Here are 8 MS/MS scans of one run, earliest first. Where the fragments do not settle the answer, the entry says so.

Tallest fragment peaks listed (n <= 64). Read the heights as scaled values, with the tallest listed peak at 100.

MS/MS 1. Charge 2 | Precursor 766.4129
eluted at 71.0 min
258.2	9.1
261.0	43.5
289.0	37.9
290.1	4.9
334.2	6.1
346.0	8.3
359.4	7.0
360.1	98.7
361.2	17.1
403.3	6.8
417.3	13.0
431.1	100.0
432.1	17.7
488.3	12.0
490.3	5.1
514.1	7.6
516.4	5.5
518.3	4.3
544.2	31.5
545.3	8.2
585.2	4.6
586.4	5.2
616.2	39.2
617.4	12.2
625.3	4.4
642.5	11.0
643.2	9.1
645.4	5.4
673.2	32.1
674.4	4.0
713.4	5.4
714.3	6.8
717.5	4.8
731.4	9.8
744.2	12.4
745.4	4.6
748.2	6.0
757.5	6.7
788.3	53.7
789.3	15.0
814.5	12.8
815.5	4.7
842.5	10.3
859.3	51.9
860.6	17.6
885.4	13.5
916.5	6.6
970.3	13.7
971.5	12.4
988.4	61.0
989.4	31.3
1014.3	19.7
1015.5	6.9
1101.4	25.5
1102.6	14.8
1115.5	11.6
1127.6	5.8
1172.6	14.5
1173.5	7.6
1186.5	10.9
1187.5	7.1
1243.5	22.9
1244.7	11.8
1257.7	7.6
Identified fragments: a(2) (261.0) | b(2) (289.0) | y(3) (346.0) | b(3) (360.1) | b(3)+i (361.2) | y(4) (417.3) | b(4) (431.1) | b(4)+i (432.1) | y(5) (488.3) | b(5) (544.2) | b(5)+i (545.3) | y(6) (616.2) | y(6)+i (617.4) | b(6) (673.2) | b(6)+i (674.4) | y(7)-H2O (713.4) | y(7)-NH3 (714.3) | y(7) (731.4) | b(7) (744.2) | b(7)+i (745.4) | y(8) (788.3) | y(8)+i (789.3) | y(9) (859.3) | b(9) (916.5) | y(10)-H2O (970.3) | y(10) (988.4) | y(10)+i (989.4) | y(11) (1101.4) | y(11)+i (1102.6) | b(11) (1115.5) | y(12) (1172.6) | y(12)+i (1173.5) | b(12) (1186.5) | b(12)+i (1187.5) | y(13) (1243.5) | y(13)+i (1244.7) | b(13) (1257.7)
Sequences that fit: {"(+26)-VYAAIEAGDKAAAQK": 0.90}
Theoretical neutral mass: 1530.8042 Da
Matched intensity: 80%
Backbone bonds with an ion: 12 of 14

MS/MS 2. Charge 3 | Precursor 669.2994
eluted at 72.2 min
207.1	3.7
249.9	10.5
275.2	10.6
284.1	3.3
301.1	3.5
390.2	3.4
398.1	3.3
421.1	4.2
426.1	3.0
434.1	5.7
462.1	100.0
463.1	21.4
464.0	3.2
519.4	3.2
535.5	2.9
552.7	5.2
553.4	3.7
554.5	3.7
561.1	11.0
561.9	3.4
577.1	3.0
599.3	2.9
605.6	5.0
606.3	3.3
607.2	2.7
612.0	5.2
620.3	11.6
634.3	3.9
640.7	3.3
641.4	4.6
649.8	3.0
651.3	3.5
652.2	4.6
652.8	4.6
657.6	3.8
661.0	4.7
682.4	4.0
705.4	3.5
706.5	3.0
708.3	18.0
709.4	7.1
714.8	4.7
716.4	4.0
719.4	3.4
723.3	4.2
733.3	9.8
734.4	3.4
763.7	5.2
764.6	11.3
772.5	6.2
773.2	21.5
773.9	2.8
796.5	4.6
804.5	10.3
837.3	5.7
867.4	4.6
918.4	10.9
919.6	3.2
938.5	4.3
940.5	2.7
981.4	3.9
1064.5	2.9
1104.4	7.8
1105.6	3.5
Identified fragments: y(2) (249.9) | y(4) (462.1) | y(4)+i (463.1) | y(5) (561.1) | b(12)^2 (649.8) | y(6) (708.3) | y(6)+i (709.4) | b(13)^2 (723.3) | b(14)^2 (773.2) | y(7) (837.3) | y(8) (938.5) | b(9) (981.4)
Sequences that fit: {"HVANMENANSTEFVPDCK": 0.99}
Theoretical neutral mass: 2004.8670 Da
Matched intensity: 46%
Backbone bonds with an ion: 7 of 17

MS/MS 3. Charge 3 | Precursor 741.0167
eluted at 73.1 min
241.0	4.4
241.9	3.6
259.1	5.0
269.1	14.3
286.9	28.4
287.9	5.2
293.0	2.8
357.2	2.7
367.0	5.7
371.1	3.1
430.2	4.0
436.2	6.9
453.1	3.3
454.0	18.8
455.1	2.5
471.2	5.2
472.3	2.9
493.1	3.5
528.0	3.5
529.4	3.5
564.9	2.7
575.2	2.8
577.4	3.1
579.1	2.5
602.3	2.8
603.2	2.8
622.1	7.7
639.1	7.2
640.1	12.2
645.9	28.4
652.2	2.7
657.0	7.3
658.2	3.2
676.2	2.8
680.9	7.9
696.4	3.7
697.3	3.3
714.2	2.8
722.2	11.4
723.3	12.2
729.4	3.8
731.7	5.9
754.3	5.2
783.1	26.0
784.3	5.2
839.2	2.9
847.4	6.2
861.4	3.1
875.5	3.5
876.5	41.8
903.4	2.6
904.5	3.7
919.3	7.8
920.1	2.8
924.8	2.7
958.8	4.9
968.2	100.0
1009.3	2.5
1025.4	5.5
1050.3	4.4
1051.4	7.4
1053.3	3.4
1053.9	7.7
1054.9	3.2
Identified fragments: b(3)-H2O (269.1) | b(3) (286.9) | b(5)-H2O (453.1) | b(5)-NH3 (454.0) | b(5)-NH3+i (455.1) | b(5) (471.2) | b(6) (528.0) | b(7)-NH3 (640.1) | y(19)^3 (645.9) | b(7) (657.0) | b(7)+i (658.2) | b(8) (714.2) | y(14)^2 (754.3) | y(15)^2 (783.1) | y(16)^2 (847.4) | y(18)^2 (919.3) | y(19)^2 (968.2) | y(20)^2 (1025.4) | y(21)^2 (1053.9)
Sequences that fit: {"NGN(deam)PSGEGFTSGVTNNGRDALR": 0.55, "N(deam)GNPSGEGFTSGVTNNGRDALR": 0.20, "none of these": 0.25}
The doubt is over which residue is modified.

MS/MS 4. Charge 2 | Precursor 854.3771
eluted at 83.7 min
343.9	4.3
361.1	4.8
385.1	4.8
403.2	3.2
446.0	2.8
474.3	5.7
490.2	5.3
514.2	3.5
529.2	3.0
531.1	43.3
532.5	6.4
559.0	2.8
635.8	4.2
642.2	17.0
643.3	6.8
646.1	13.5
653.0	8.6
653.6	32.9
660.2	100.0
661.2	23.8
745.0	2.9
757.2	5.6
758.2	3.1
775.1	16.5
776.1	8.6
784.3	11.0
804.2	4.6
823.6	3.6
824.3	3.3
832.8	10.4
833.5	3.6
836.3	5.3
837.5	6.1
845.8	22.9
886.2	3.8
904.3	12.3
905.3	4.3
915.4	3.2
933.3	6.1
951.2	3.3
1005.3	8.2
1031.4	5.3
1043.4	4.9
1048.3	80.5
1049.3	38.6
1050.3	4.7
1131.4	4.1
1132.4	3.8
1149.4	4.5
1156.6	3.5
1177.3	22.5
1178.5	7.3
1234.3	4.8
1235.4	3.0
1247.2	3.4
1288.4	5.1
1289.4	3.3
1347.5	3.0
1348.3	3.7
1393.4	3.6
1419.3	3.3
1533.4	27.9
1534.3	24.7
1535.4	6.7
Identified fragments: y(3) (361.1) | b(3)-H2O (385.1) | y(5) (531.1) | y(6)-H2O (642.2) | y(6)-H2O+i (643.3) | y(11)^2 (653.6) | y(6) (660.2) | y(6)+i (661.2) | y(7)-H2O (757.2) | y(7) (775.1) | y(7)+i (776.1) | y(13)^2 (784.3) | b(6) (804.2) | y(8)-H2O (886.2) | y(8) (904.3) | b(7)-H2O (915.4) | b(7) (933.3) | b(8)-NH3 (1031.4) | y(9)-NH3 (1043.4) | b(8) (1048.3) | b(8)+i (1049.3) | a(9) (1149.4) | b(9) (1177.3) | b(9)+i (1178.5) | b(10) (1234.3) | b(10)+i (1235.4) | y(11)-NH3 (1288.4) | y(11)-NH3+i (1289.4) | b(11) (1347.5) | b(13) (1533.4) | b(13)+i (1534.3)
Sequences that fit: {"(+26)-NFDNMREDEGLADR": 0.90}
Theoretical neutral mass: 1706.7318 Da
Matched intensity: 75%
Backbone bonds with an ion: 9 of 13

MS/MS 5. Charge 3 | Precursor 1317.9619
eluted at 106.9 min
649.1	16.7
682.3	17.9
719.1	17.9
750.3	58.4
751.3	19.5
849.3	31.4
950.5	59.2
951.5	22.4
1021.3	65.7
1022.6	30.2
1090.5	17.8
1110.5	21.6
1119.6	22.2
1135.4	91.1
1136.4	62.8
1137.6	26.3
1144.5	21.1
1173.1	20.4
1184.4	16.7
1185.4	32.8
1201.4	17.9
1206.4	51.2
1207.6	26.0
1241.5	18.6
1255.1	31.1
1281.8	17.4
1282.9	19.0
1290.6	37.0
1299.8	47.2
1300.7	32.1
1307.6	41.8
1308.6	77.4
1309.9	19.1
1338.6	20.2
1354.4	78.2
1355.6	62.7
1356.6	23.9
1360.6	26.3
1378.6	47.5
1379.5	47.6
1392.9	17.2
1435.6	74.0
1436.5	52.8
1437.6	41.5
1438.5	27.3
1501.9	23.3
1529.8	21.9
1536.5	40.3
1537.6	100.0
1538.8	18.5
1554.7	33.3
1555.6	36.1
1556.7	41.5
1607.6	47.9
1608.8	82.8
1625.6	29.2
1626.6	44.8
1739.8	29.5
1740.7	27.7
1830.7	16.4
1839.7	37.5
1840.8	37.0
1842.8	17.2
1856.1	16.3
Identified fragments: y(6) (649.1) | y(7) (750.3) | y(7)+i (751.3) | y(8) (849.3) | y(9) (950.5) | y(9)+i (951.5) | y(10) (1021.3) | y(11) (1135.4) | y(11)+i (1136.4) | b(23)^2 (1173.1) | b(11) (1185.4) | y(12) (1206.4) | y(12)+i (1207.6) | y(13) (1307.6) | b(13)-NH3 (1338.6) | y(14)-H2O (1360.6) | y(14) (1378.6) | y(14)+i (1379.5) | y(15) (1435.6) | y(15)+i (1436.5) | b(31)^2 (1501.9) | y(16) (1536.5) | b(15)-H2O (1537.6) | b(15)-H2O+i (1538.8) | b(15) (1555.6) | b(15)+i (1556.7) | y(17) (1607.6) | b(16) (1626.6) | y(19) (1839.7)
Sequences that fit: {"ITGGDN(deam)DGKYYAVTVANDGTVTMATGATANATVTDANTTK": 0.25, "ITGGDNDGKYYAVTVAN(deam)DGTVTMATGATANATVTDANTTK": 0.25, "ITGGDNDGKYYAVTVANDGTVTMATGATAN(deam)ATVTDANTTK": 0.15, "ITGGDNDGKYYAVTVANDGTVTMATGATANATVTDANTTK picked at isotope +1": 0.05, "none of these": 0.30}

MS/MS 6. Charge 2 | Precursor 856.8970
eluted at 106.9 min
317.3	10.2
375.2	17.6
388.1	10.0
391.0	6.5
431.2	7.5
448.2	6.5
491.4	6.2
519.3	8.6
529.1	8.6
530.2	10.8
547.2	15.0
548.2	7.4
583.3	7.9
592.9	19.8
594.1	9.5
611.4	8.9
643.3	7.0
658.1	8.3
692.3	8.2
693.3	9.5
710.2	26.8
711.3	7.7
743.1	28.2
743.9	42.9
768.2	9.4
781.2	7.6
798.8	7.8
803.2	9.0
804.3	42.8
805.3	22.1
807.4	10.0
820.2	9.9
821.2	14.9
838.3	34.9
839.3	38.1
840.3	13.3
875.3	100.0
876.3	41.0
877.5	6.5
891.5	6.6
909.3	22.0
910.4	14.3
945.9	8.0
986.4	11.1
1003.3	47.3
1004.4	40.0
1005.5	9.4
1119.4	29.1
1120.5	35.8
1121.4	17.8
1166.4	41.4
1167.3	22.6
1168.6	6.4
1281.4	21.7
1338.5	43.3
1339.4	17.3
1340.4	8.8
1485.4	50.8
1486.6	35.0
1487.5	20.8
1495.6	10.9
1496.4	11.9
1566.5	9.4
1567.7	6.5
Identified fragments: y(3) (317.3) | b(3) (375.2) | y(4) (388.1) | y(5) (519.3) | b(5)-H2O (529.1) | b(5)-NH3 (530.2) | b(5) (547.2) | b(6)-H2O (692.3) | b(6)-NH3 (693.3) | b(6) (710.2) | b(6)+i (711.3) | y(8) (804.3) | y(8)+i (805.3) | y(15)^2 (807.4) | b(7)-H2O (820.2) | b(7)-NH3 (821.2) | b(7) (838.3) | y(9) (875.3) | y(9)+i (876.3) | b(8) (909.3) | b(8)+i (910.4) | y(10)-NH3 (986.4) | y(10) (1003.3) | y(11) (1166.4) | y(11)+i (1167.3) | y(12) (1281.4) | y(13) (1338.5) | y(13)+i (1339.4) | y(14) (1485.4) | y(14)+i (1486.6) | b(14) (1495.6) | b(14)+i (1496.4) | b(15) (1566.5)
Sequences that fit: {"VQFGDYQAN(-nh3)GMMAVAK": 0.65, "none of these": 0.35}

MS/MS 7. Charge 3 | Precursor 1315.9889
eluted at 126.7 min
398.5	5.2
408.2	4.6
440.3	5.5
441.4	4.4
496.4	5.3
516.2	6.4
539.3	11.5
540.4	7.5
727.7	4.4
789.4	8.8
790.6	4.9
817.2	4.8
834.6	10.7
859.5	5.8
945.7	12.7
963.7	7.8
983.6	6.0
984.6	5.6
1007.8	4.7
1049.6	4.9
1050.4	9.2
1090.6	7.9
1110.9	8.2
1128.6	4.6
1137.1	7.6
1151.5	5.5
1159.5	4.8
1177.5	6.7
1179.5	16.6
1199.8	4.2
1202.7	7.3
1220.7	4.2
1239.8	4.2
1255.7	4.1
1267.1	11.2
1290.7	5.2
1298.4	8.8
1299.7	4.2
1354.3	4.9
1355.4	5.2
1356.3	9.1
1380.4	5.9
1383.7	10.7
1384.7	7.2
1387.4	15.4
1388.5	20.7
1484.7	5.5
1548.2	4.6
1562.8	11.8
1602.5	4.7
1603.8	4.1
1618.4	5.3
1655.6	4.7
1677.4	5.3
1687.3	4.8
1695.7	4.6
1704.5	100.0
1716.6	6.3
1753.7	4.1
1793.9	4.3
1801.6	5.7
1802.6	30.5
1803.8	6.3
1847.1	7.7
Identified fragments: b(4) (440.3) | b(5) (539.3) | b(19)^2 (945.7) | y(29)-H2O^3 or y(29)-NH3^3 (1050.4) | a(12) (1151.5) | y(9)-H2O (1159.5) | y(9) (1177.5) | b(12) (1179.5) | y(10) (1290.7) | y(11) (1387.4) | y(32)^2 (1704.5) | y(33)^2 (1753.7) | y(34)^2 (1802.6)
Sequences that fit: {"ITQPVPGSAQSIGSFSN(deam)GC(cam)IVGADTLPIQSEHYQVMR": 0.45, "ITQPVPGSAQSIGSFSNGC(cam)IVGADTLPIQSEHYQ(deam)VMR": 0.10, "none of these": 0.45}
The doubt is over which residue is modified.

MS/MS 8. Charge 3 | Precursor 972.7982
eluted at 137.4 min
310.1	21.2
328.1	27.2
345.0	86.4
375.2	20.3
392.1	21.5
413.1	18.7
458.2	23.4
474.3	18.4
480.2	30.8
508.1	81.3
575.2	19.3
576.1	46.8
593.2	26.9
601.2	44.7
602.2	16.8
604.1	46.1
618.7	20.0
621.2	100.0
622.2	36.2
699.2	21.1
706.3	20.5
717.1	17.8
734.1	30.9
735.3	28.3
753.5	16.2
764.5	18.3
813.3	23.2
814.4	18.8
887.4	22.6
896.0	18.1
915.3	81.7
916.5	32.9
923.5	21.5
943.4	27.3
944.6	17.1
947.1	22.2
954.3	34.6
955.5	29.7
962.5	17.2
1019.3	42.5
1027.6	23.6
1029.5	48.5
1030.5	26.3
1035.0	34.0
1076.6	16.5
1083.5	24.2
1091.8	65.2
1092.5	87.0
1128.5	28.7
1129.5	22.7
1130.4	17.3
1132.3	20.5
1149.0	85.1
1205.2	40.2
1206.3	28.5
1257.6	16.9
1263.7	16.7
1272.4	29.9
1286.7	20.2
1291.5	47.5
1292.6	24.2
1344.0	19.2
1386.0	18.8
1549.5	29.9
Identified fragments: b(3) (345.0) | y(3) (375.2) | y(8)^2 (458.2) | b(4) (508.1) | a(5) (593.2) | b(5) (621.2) | b(5)+i (622.2) | a(6) (706.3) | y(6) or b(6)-NH3 (717.1) | b(6) (734.1) | b(14)^2 (813.3) | y(8) (915.3) | y(16)^2 (923.5) | y(9) (1029.5) | y(9)+i (1030.5) | y(19)^2 (1092.5) | y(10) (1128.5) | y(10)+i (1129.5) | y(20)^2 (1149.0) | y(21)^2 (1205.2) | y(22)^2 (1286.7) | y(11) (1291.5) | y(11)+i (1292.6) | y(23)^2 (1344.0) | b(24)^2 (1386.0)
Sequences that fit: {"NDDYLILDAVNNQVYVNPTNEVIDK and a potassium ion in place of a proton (+37.956 Da), position not fixed by the fragments": 0.90}

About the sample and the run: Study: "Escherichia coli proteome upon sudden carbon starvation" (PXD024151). The sample was taken from Escherichia coli. Sample details: material: cells. Peptides were generated by digestion with trypsin. MS instrument: LTQ Orbitrap Elite | fragmentation: CID. Fragment tolerance: 0.5 m/z.